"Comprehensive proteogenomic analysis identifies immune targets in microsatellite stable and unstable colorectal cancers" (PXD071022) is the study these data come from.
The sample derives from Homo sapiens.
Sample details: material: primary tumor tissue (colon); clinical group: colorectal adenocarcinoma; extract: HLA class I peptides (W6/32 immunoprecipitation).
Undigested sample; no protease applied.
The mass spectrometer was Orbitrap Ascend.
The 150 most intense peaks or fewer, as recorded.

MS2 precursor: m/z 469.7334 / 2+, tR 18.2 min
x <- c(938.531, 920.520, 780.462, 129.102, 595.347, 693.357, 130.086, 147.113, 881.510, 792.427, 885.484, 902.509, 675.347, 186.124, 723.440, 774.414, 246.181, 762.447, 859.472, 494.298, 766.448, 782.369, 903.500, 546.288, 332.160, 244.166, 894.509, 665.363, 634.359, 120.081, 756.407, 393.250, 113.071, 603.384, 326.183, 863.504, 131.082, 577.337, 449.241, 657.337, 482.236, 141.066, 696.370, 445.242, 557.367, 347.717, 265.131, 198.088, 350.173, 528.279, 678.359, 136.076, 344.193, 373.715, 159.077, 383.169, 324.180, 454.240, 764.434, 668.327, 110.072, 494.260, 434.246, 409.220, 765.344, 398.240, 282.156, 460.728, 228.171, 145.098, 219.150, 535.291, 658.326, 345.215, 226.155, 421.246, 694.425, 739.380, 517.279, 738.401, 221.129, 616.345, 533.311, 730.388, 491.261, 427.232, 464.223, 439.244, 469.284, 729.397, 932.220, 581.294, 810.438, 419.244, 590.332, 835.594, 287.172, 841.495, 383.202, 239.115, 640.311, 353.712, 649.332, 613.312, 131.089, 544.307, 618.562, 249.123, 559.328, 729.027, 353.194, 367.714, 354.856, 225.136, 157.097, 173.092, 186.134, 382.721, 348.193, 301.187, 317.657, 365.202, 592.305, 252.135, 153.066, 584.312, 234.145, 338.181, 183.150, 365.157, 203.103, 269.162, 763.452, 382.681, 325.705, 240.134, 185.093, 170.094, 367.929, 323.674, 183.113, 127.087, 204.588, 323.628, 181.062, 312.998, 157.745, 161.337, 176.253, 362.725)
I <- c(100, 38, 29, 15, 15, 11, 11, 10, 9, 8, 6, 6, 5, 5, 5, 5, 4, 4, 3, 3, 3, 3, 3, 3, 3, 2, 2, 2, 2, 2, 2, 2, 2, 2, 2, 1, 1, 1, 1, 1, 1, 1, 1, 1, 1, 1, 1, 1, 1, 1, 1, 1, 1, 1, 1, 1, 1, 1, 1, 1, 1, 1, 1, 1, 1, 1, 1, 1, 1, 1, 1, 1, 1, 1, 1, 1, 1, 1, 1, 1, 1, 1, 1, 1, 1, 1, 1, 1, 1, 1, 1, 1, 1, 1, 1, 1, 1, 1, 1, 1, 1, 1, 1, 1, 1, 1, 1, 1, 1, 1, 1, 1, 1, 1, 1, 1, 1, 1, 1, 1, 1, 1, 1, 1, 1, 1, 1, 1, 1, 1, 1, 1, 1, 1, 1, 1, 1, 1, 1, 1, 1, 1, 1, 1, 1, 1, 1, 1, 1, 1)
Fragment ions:
* 147.11 = y1 +K
* 234.15 = y2 +S
* 494.26 = y4 +PY
* 581.29 = y5 +S
* 668.33 = y6 +S
* 782.37 = y7 +N
* 157.10 = b2 +GV
* 130.09 = y1-NH3
* 765.34 = y7-NH3
* 382.68 = y7-H2O++
* 383.17 = y7-NH3++
* 129.10 = a2
* 460.73 = parent-H2O++
* 136.08 = imm. Y
* 131.09 = y1-NH3 isotope
Best match: GVNSSPYSK
Reliability: very likely, 90%
Formula: C40H63N11O15 | Precursor error: +1.8 ppm | Explained intensity: 12% | Backbone bonds with an ion: 6 of 8 | Source protein: Inactive tyrosine-protein kinase PRAG1 (PRAG1, Q86YV5) | Location: 73-81 | Protein's organism: Homo sapiens
Probably mixed in: GTGKTTFVK/2 at m/z 469.77, with b2 159.08, y2 246.18, b4 344.19, y3 393.25, b5 445.24, y4 494.30, b6 546.29, y5 595.35, b7 693.36, y6 723.44, y7 780.46, b8 792.43, y8 881.51